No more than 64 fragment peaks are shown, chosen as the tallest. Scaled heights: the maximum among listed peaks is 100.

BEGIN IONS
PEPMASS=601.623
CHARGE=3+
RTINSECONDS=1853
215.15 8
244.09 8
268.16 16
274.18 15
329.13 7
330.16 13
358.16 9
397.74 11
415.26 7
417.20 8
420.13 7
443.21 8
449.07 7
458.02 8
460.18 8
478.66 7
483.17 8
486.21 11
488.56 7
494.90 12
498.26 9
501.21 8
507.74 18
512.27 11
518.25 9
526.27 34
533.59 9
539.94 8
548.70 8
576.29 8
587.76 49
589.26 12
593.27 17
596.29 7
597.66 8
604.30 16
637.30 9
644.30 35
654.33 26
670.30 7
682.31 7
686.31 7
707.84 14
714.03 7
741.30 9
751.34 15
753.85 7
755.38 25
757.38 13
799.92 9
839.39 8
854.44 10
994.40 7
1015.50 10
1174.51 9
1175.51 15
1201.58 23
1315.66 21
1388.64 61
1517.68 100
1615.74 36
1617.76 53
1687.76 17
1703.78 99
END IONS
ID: VSVETIC[Carbamidomethyl]C[Carbamidomethyl]VTQHDVR [confident]
Modifications: carbamidomethylation on C7 and carbamidomethylation on C8 | Intensity explained: 51% | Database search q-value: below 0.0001 | Taxon: Caulobacter vibrioides | Precursor neutral mass: 1801.847 Da | Order not shown by the fragments: S2-V3, H12-D13, V14-R15
Peak annotations: [(268.16, "b3-H2O"), (274.18, "y2"), (330.16, "int. VET"), (417.20, "int. SVET"), (420.13, "int. C[Carbamidomethyl]C[Carbamidomethyl]V"), (498.26, "b5-H2O"), (507.74, "y8²⁺"), (526.27, "y4"), (587.76, "y9²⁺"), (637.30, "y5-NH3"), (644.30, "y10²⁺"), (654.33, "y5"), (686.31, "y11-NH3²⁺"), (755.38, "y6"), (854.44, "y7"), (1174.51, "y9"), (1388.64, "y11"), (1517.68, "y12"), (1703.78, "y14")]

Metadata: Sample source (organism): Caulobacter vibrioides NA1000. Recorded for this sample: strain: NA1000; material: whole cells. The digesting enzyme was trypsin. The instrument was timsTOF Pro.